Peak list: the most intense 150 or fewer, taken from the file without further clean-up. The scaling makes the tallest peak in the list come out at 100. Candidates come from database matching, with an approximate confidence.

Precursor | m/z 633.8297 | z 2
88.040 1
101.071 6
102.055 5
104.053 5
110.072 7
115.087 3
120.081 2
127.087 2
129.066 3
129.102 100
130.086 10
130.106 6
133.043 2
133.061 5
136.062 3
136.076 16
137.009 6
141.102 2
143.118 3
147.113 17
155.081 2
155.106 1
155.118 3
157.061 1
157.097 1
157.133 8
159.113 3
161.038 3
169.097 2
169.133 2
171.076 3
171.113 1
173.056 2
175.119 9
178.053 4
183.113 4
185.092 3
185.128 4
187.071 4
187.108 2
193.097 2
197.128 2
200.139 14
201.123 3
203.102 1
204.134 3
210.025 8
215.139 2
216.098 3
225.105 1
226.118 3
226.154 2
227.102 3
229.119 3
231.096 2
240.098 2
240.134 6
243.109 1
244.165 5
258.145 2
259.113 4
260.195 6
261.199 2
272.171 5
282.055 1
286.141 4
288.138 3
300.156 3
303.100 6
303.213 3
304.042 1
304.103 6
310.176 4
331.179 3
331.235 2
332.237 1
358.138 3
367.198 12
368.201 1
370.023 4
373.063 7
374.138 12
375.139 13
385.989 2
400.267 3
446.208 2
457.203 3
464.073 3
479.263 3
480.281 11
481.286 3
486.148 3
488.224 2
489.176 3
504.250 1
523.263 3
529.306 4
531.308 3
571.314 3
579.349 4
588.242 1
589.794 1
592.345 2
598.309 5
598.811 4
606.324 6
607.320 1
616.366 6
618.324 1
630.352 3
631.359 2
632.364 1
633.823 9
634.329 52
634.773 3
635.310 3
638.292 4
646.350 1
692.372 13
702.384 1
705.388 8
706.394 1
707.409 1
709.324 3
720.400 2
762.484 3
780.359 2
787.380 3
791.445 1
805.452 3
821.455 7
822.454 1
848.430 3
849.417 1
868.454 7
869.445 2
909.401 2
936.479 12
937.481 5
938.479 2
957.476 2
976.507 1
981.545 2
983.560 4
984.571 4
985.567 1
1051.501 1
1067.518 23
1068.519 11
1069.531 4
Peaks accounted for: imm(D) (88.040) | imm(Q) (101.071) | imm(M) (104.053) | y1-H2O (129.102) | y1-NH3 (130.086) | y1-H2O isotope (130.106) | imm(Y) (136.076) | y1 (147.113) | b2-NH3 (183.113) | b2 (200.139) | y2 (310.176) | b3 (331.179) | int. DNQ (358.138) | y3 (367.198) | y3 isotope (368.201) | b4 (446.208) | int. DNQV (457.203) | y4 (480.281) | y4 isotope (481.286) | int. MDNQ (489.176) | y5 (579.349) | y10-NH3++ (589.794) | y10++ (598.309) | y10++ isotope (598.811) | y6 (707.409) | b7 (787.380) | y7 (821.455) | y7 isotope (822.454) | y8 (936.479) | y8 isotope (937.481) | y8 2nd isotope (938.479) | b9 (957.476) | y9 (1067.518) | y9 isotope (1068.519) | y9 2nd isotope (1069.531)
Peptide call: AKMDNQVLGYK - almost certain
PTMs: none
Molecular formula: C55H91N15O17S
Monoisotopic mass: 1265.6438 Da
Error: +0.8 ppm
Bonds covered: 10 of 10
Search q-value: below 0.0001
Measured neutral mass: 1265.645 Da
Stretches of unproven order: none

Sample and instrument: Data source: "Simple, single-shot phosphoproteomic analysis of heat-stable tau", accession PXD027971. Organisms in this study: Macaca mulatta and Rattus norvegicus. Experimental condition: material: dorsolateral prefrontal cortex; time: 25.3 years of age; age group: aged; extract: heat-stable fraction, total lysate (unenriched). Digestion: trypsin. MS/MS acquired on Q Exactive.